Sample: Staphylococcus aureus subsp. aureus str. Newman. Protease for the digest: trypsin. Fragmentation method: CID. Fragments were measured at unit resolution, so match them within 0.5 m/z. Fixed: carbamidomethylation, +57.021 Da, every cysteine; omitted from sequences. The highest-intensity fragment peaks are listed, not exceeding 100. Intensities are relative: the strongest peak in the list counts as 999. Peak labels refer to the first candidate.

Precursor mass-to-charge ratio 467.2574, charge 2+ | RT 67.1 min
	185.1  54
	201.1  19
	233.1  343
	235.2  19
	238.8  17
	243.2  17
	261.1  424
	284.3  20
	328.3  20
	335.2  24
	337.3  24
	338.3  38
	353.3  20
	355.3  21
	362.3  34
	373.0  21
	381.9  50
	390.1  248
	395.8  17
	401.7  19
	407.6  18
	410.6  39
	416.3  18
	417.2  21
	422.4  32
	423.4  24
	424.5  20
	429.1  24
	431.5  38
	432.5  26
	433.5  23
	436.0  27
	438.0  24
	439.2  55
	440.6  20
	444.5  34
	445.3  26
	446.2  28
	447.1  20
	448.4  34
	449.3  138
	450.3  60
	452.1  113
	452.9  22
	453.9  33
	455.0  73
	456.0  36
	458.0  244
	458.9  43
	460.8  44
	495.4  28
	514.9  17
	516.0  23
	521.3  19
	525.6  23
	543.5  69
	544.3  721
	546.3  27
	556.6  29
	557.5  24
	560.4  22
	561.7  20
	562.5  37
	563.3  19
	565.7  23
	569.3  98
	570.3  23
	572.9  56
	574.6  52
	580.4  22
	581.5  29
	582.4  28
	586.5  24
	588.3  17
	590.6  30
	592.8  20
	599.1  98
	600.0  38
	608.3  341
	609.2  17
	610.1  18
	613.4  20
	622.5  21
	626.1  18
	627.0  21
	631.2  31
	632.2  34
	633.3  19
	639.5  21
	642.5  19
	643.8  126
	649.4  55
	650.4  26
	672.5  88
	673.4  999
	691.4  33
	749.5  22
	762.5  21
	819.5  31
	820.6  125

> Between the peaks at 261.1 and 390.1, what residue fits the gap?
Taking the difference yields 129.0, in agreement with glutamate (E), residue mass 129.0.

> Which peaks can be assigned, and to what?
y1 185.1
a2 233.1
b2 261.1
y2 284.3
a3 362.3
b3 390.1
prec-H2O++ 458.0
y4 544.3
y5 673.4
b6 749.5
y6 820.6

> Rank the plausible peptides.
- IFEPYVR(+10) | 0.99